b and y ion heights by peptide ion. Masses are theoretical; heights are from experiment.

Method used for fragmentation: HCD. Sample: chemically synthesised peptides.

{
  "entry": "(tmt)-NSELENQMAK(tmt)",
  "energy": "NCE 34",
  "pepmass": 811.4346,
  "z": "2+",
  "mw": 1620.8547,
  "peaks": [[802.414, 100, "b5"], [560.288, 59, "b3"], [376.276, 57, "y1"], [447.313, 47, "y2"], [820.455, 41, "y5"], [344.213, 38, "b1"], [578.353, 31, "y3"], [673.372, 30, "b4"], [1044.516, 28, "b7"], [916.457, 25, "b6"], [949.497, 24, "y6"], [1062.582, 23, "y7"], [1175.556, 23, "b8"], [1246.594, 21, "b9"], [706.412, 20, "y4"], [1278.656, 18, "y9"], [431.245, 17, "b2"], [1191.624, 8, "y8"]]
}

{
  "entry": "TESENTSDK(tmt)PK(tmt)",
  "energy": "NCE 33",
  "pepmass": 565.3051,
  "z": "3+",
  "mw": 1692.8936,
  "peaks": [[732.409, 100, "y9^2+"], [415.797, 48, "y3^2+"], [624.372, 40, "y7^2+"], [516.826, 37, "y5^2+"], [231.098, 34, "b2"], [473.328, 34, "y2"], [567.350, 29, "y6^2+"], [688.893, 19, "y8^2+"], [376.276, 7, "y1"], [318.130, 5, "b3"], [796.930, 5, "y10^2+"], [237.168, 2, "y2^2+"]]
}

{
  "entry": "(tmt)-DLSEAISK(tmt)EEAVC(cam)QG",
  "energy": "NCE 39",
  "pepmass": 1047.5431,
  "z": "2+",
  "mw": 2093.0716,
  "peaks": [[345.197, 100, "b1"], [745.393, 63, "b5"], [780.930, 63, "b10^2+"], [674.356, 59, "b4"], [816.448, 40, "b11^2+"], [858.477, 33, "b6"], [458.281, 29, "b2"], [716.408, 29, "b9^2+"], [545.313, 26, "b3"], [865.982, 14, "b12^2+"], [364.129, 11, "y3"], [945.509, 11, "b7"], [651.887, 9, "b8^2+"], [1236.609, 7, "y9"], [204.098, 6, "y2"], [945.998, 3, "b13^2+"], [1560.852, 3, "b10"]]
}

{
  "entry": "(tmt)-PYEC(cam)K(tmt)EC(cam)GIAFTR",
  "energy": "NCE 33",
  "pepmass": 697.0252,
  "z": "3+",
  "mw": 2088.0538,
  "peaks": [[175.119, 100, "y1"], [798.402, 100, "b9^2+"], [833.920, 100, "b10^2+"], [633.334, 50, "b6^2+"], [735.873, 50, "y10^2+"], [741.860, 50, "b8^2+"], [957.978, 50, "b12^2+"]]
}

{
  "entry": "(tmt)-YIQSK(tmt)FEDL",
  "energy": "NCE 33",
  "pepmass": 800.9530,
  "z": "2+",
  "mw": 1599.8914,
  "peaks": [[735.406, 100, "b8^2+"], [393.234, 38, "b1"], [677.892, 30, "b7^2+"], [506.318, 20, "b2"], [539.837, 16, "b5^2+"], [634.376, 13, "b3"], [613.371, 12, "b6^2+"], [1095.588, 11, "y7"], [1208.672, 11, "y8"], [967.530, 9, "y6"], [721.408, 6, "b4"], [880.498, 4, "y5"]]
}

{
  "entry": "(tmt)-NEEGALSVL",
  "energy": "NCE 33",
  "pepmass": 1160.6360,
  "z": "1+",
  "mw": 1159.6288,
  "peaks": [[730.357, 100, "b5"], [843.441, 76, "b6"], [930.473, 71, "b7"], [602.298, 49, "b3"], [473.256, 37, "b2"], [659.320, 37, "b4"], [1029.541, 25, "b8"], [344.213, 23, "b1"]]
}

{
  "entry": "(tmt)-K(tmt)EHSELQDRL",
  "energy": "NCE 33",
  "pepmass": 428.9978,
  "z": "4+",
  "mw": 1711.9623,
  "peaks": [[427.268, 100, "b3^2+"], [531.289, 74, "y4"], [358.739, 68, "b2^2+"], [535.306, 65, "b5^2+"], [644.373, 38, "y5"], [470.784, 31, "b4^2+"], [314.192, 29, "b4^3+"], [403.230, 27, "y3"], [357.206, 24, "b5^3+"], [285.181, 22, "b3^3+"], [288.203, 18, "y2"], [773.415, 8, "y6"], [591.848, 7, "b6^2+"], [132.102, 4, "y1"], [394.901, 4, "b6^3+"], [860.447, 4, "y7"], [266.148, 3, "y4^2+"], [294.218, 3, "b1^2+"], [322.690, 3, "y5^2+"], [716.471, 2, "b2"], [475.929, 1, "b8^3+"], [587.428, 1, "b1"]]
}

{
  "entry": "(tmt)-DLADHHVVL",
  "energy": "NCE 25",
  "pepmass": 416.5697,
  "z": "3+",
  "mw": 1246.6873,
  "peaks": [[459.735, 100, "b6^2+"], [509.269, 82, "b7^2+"], [558.804, 26, "b8^2+"], [132.102, 22, "y1"], [781.404, 19, "b5"], [644.345, 9, "b4"], [231.170, 7, "y2"], [345.197, 5, "b1"], [458.281, 5, "b2"], [391.206, 4, "b5^2+"], [529.318, 2, "b3"]]
}